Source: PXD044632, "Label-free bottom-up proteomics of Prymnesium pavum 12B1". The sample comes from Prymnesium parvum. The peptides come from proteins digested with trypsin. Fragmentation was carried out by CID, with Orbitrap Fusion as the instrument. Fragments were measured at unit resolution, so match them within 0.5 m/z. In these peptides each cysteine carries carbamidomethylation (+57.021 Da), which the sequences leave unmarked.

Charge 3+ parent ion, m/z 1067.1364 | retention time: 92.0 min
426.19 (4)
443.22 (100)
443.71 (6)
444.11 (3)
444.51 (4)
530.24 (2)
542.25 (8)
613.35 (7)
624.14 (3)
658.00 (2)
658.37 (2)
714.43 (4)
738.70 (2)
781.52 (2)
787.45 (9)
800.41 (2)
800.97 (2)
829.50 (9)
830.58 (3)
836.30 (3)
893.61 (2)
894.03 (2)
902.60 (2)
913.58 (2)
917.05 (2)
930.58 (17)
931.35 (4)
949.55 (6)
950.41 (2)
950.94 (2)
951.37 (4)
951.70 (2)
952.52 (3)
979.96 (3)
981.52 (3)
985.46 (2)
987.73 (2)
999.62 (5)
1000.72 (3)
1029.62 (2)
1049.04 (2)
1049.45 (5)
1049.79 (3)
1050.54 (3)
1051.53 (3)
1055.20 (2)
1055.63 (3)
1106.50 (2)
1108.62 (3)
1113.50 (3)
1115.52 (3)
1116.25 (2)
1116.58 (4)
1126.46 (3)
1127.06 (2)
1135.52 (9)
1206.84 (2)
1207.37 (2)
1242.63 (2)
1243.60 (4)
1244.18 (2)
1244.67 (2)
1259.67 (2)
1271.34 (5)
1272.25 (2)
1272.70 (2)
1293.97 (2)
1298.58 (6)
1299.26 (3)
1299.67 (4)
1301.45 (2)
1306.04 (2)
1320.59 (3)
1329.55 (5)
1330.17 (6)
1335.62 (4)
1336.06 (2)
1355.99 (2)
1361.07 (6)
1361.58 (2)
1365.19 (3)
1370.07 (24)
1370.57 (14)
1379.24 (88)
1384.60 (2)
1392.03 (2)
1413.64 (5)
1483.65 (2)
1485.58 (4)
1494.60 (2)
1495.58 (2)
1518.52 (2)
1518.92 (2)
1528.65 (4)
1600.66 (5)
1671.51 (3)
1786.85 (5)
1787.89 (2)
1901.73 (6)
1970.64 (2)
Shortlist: {"GEETLKEPDGGWWDADDGPDVTDTAVPGNR": 0.99}
Modifications: none | Elemental formula: C136H199N37O53 | Monoisotopic mass: 3198.4014 Da | Mass error: -4.4 ppm | Explained intensity: 64% | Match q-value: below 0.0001 | Source protein: ENTH domain-containing protein (AB1Y20_023036, A0AB34JD78) | Residues: 193-222 | Measured neutral mass: 3198.387 Da | Stretches of unproven order: G1-L5, P8-D9, P19-D20, P27-R30
Fragment ions: 443.22 y4; 542.25 y5; 613.35 y6; 714.43 y7; 829.50 y8; 930.58 y9; 1029.62 y10; 1298.58 y13; 1413.64 y14; 1528.65 y15; 1335.62 y25++; 530.24 b5; 658.37 b6; 787.45 b7; 999.62 b9; 1113.50 b11; 1485.58 b13; 1600.66 b14; 1786.85 b16; 1901.73 b17; 979.96 b18++; 1135.52 b21++; 1243.60 b23++; 1329.55 b25++; 1379.24 b26++; 426.19 y4-NH3; 981.52 b9-H2O; 1370.07 b26-H2O++; 830.58 y8 M+1; 1000.72 b9 M+1; 1787.89 b16 M+1